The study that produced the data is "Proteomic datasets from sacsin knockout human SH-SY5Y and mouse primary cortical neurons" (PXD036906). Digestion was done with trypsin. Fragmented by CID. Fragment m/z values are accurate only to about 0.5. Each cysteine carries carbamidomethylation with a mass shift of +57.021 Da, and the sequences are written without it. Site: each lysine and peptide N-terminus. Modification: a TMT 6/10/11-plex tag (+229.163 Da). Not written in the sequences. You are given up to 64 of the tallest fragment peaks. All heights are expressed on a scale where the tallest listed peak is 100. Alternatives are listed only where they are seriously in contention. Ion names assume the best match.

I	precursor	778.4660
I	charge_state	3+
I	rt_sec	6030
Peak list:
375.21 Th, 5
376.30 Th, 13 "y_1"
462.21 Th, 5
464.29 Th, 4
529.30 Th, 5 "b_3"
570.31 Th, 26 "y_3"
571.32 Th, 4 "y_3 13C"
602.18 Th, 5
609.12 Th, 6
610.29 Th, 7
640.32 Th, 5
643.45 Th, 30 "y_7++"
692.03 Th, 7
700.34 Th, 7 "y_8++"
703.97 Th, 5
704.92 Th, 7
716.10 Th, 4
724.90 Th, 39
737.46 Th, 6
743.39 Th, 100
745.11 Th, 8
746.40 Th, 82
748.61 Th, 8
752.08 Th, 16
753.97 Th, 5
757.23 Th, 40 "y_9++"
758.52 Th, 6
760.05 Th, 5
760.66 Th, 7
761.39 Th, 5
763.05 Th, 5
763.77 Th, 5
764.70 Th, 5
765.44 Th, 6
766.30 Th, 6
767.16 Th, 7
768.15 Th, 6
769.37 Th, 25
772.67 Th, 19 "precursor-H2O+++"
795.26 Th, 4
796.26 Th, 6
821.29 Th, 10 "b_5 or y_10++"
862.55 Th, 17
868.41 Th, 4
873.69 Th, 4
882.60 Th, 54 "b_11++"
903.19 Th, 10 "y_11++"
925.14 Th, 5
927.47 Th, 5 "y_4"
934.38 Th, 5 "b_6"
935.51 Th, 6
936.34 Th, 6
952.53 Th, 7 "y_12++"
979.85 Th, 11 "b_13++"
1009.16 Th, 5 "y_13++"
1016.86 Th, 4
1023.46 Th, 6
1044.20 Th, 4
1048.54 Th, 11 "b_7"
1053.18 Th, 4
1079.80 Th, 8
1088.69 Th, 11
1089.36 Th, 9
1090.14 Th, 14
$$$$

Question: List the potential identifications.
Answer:
  SIVYELNPNFKPPK, 99%

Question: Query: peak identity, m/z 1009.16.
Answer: You are looking at y_13++ at m/z 1009.16, which corresponds to the last 13 residues (IVYELNPNFKPPK), charge 2+.

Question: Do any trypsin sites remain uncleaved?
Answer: No site was missed.

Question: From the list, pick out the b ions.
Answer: b3, b6, b7, b11 and b13.